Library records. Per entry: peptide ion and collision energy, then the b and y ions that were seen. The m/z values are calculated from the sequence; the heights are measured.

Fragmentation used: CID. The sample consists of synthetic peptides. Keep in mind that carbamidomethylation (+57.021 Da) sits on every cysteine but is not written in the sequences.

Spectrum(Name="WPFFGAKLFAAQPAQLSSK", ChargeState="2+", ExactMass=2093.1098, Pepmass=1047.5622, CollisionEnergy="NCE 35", masses=[321.177, 431.208, 434.261, 465.256, 547.795, 562.320, 574.309, 578.276, 618.832, 630.851, 633.357, 635.298, 694.898, 706.335, 730.409, 731.388, 758.928, 766.906, 830.935, 832.462, 834.430, 858.468, 887.477, 905.996, 929.505, 930.993, 947.514, 954.523, 974.509, 1000.542, 1094.582, 1147.611, 1165.619, 1236.656, 1260.695, 1364.715, 1388.790, 1459.827, 1461.768, 1516.848, 1532.805, 1660.863, 1663.917, 1773.948], heights=[7, 11, 14, 2, 5, 7, 2, 8, 2, 2, 4, 4, 3, 15, 100, 73, 2, 4, 1, 25, 34, 15, 16, 32, 49, 54, 16, 25, 9, 39, 20, 45, 24, 18, 31, 37, 10, 4, 7, 10, 2, 3, 8, 2], annotation=["y3", "b3", "y4", "y9^2+", "b9^2+", "y5", "y11^2+", "b4", "b11^2+", "y12^2+", "y6", "b5", "y13^2+", "b6", "y7", "b13^2+", "y15^2+", "b14^2+", "b15^2+", "y16^2+", "b7", "y8", "b16^2+", "y17^2+", "y9", "b17^2+", "b8", "y18^2+", "b18^2+", "y10", "b9", "y11", "b10", "b11", "y12", "b12", "y13", "y14", "b13", "y15", "b14", "b15", "y16", "b16"])

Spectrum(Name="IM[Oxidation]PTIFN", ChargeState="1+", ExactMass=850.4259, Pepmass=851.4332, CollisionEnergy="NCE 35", masses=[261.127, 459.227, 572.311, 591.314, 719.380, 738.349], heights=[2, 10, 30, 100, 33, 2], annotation=["b2", "b4", "b5", "y5", "b6", "y6"])

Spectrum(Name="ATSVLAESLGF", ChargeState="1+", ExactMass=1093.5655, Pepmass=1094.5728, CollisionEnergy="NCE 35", masses=[472.277, 543.314, 552.266, 623.304, 672.356, 736.388, 759.388, 835.456, 872.472, 922.488, 929.494, 1023.536], heights=[5, 5, 8, 16, 24, 16, 29, 5, 97, 5, 100, 5], annotation=["b5", "b6", "y5", "y6", "b7", "y7", "b8", "y8", "b9", "y9", "b10", "y10"])

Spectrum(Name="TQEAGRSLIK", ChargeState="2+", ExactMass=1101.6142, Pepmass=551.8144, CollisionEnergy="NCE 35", masses=[230.114, 260.197, 359.156, 365.678, 372.740, 373.281, 422.220, 430.193, 437.261, 460.313, 478.762, 487.215, 501.291, 616.414, 643.316, 673.436, 730.348, 744.473, 843.432, 873.515, 956.516], heights=[32, 15, 17, 2, 1, 5, 9, 10, 18, 9, 1, 7, 18, 6, 10, 27, 6, 51, 59, 84, 100], annotation=["b2", "y2", "b3", "b7^2+", "y7^2+", "y3", "b8^2+", "b4", "y8^2+", "y4", "b9^2+", "b5", "y9^2+", "y5", "b6", "y6", "b7", "y7", "b8", "y8", "b9"])

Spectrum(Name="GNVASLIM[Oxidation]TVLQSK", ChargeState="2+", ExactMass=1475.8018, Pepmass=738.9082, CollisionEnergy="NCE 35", masses=[234.145, 271.140, 342.177, 362.203, 411.723, 429.209, 475.287, 524.807, 542.293, 568.323, 574.356, 603.842, 653.376, 655.377, 675.404, 710.397, 802.413, 822.439, 903.460, 935.523, 1002.529, 1048.607, 1115.613, 1135.639, 1206.676, 1243.672, 1330.703], heights=[35, 11, 19, 41, 4, 6, 100, 24, 22, 2, 30, 69, 20, 19, 43, 20, 17, 70, 19, 96, 69, 30, 59, 70, 37, 91, 28], annotation=["y2", "b3", "b4", "y3", "y7^2+", "b5", "y4", "y9^2+", "b6", "y10^2+", "y5", "y11^2+", "y12^2+", "b7", "y6", "y13^2+", "b8", "y7", "b9", "y8", "b10", "y9", "b11", "y10", "y11", "b12", "b13"])

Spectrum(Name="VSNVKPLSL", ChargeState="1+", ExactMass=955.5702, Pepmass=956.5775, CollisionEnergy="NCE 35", masses=[301.151, 400.219, 429.271, 528.314, 557.366, 625.367, 656.434, 738.451, 770.477, 825.483, 857.509], heights=[16, 100, 13, 18, 39, 8, 8, 42, 6, 61, 5], annotation=["b3", "b4", "y4", "b5", "y5", "b6", "y6", "b7", "y7", "b8", "y8"])

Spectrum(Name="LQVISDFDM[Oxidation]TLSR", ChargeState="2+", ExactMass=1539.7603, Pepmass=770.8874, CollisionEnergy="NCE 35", masses=[242.150, 262.151, 341.218, 375.235, 443.210, 454.302, 476.283, 541.334, 544.240, 600.782, 623.318, 650.316, 656.361, 714.345, 738.345, 803.430, 885.413, 918.457, 1000.440, 1065.492, 1087.472, 1166.540, 1200.557, 1279.624, 1299.625, 1366.656], heights=[21, 6, 31, 5, 3, 15, 10, 7, 2, 2, 9, 14, 14, 8, 26, 6, 21, 6, 32, 13, 100, 4, 58, 8, 55, 3], annotation=["b2", "y2", "b3", "y3", "y7^2+", "b4", "y4", "b5", "y9^2+", "y10^2+", "y5", "y11^2+", "b6", "y12^2+", "y6", "b7", "y7", "b8", "y8", "b9", "y9", "b10", "y10", "b11", "y11", "b12"])